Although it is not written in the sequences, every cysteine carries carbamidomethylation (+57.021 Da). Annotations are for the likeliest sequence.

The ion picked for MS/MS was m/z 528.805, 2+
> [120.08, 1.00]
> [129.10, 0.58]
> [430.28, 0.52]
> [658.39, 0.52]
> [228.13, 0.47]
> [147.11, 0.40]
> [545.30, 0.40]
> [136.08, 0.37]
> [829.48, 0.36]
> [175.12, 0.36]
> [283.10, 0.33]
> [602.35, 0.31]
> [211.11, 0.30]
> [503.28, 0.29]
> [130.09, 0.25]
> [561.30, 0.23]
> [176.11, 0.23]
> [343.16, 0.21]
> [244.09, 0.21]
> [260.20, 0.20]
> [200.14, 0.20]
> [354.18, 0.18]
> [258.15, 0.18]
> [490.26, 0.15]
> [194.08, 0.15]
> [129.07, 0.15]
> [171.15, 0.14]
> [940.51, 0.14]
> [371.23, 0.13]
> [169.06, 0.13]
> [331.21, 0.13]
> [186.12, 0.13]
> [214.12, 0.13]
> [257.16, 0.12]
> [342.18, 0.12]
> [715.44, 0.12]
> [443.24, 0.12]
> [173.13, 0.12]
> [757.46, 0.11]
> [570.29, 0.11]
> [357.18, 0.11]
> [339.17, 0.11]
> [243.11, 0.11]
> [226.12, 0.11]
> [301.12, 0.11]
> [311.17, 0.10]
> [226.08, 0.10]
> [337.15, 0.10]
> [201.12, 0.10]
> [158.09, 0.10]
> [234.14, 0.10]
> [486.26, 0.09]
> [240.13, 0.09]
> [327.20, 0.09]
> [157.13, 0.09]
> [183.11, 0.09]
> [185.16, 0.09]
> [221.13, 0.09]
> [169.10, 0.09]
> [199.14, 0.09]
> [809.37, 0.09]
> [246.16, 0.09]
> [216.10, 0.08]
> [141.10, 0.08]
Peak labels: 147.11 y1 +K, 260.20 y2 +L, 503.28 y4 +NE, 602.35 y5 +V, 715.44 y6 +I, 829.48 y7 +N, 228.13 b2 +VQ, 342.18 b3 +N, 129.10 y1-18, 130.09 y1-17, 371.23 y3-18, 486.26 y4-17, 940.51 y8-17, 211.11 b2-17, 200.14 a2, 327.20 internal NIV, 339.17 internal NEL-18, 343.16 internal VNE, 357.18 internal NEL
Interpretation: VQNIVNELK (confidence 99%)
Modifications: none | Molecular formula: C46H81N13O15 | Theoretical neutral mass: 1055.5975 Da | Bond coverage: 6 of 8 | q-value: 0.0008 | Precursor neutral mass: 1055.595 Da | Order not shown by the fragments: V1-Q2, N6-E7

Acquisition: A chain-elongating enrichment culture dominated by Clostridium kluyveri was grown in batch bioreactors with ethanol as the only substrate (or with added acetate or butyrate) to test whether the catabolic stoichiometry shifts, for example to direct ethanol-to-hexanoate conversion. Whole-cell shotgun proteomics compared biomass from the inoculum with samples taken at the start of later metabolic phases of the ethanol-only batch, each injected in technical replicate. Experimental condition: organism: Clostridium kluyveri-dominated enrichment culture; material: cell pellet; medium: mineral medium. The peptides result from digestion with trypsin. The mass spectrometer used was Q Exactive, with HCD as the fragmentation method.